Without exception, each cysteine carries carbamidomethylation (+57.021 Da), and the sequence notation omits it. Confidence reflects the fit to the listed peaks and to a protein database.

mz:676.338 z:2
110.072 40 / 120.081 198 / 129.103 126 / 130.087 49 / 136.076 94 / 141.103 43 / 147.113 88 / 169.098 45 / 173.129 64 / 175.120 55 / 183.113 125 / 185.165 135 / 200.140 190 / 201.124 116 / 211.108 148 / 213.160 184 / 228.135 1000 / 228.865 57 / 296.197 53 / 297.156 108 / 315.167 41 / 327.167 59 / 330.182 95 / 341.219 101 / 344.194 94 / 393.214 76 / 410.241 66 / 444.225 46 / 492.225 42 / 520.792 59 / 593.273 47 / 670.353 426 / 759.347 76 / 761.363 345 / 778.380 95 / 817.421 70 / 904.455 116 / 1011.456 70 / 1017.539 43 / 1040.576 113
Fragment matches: none
Top candidate: not identified

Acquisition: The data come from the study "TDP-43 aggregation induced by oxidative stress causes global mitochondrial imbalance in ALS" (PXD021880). The sample under study is from Mus musculus. The peptides come from proteins digested with trypsin. The instrument used was Q Exactive HF. Charge deconvolution was applied to those fragments whose charge was readable.